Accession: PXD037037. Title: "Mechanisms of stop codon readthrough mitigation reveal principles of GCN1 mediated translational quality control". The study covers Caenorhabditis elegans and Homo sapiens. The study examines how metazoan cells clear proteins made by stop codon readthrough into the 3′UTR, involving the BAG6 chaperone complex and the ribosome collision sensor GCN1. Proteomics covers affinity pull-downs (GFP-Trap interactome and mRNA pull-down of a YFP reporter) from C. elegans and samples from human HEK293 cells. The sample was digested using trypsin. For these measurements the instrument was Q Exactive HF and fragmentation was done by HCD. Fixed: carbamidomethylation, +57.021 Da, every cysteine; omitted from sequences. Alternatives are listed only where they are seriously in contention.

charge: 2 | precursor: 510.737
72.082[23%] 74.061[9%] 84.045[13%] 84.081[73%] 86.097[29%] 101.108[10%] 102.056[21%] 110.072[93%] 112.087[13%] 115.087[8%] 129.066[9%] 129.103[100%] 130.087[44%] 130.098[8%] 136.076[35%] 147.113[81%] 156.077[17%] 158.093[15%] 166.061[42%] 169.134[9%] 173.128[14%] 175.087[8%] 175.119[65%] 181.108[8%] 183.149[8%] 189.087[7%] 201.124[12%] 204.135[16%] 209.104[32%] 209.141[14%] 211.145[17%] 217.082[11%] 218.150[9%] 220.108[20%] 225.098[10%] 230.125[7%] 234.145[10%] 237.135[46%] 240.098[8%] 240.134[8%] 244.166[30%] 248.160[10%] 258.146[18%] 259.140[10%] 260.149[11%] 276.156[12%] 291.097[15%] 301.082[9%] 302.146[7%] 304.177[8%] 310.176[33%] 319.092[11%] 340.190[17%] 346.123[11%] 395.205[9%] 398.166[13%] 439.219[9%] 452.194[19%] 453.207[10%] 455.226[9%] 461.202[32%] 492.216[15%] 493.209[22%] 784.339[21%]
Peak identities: [(147.113, "y1 +K"), (276.156, "y2 +E"), (439.219, "y3 +Y"), (784.339, "y6 +SEE"), (461.202, "y7++ +H"), (237.135, "b2 +VH"), (453.207, "b4 +SE"), (129.103, "y1-H2O"), (130.087, "y1-NH3"), (258.146, "y2-H2O"), (452.194, "y7-H2O++"), (209.141, "a2"), (346.123, "internal SEE"), (72.082, "immonium V"), (84.045, "immonium E-H2O"), (84.081, "immonium K-NH3"), (101.108, "immonium K"), (102.056, "immonium E"), (110.072, "immonium H"), (136.076, "immonium Y")]
Candidate peptides:
- VHSEEYEK | confident
Theoretical neutral mass: 1019.4560 Da; Intensity explained: 51%; Bond coverage: 6 of 7; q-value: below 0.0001; Source protein: Mitotic chromosome and X-chromosome-associated protein mix-1 (mix-1, Q09591); Precursor neutral mass: 1019.459 Da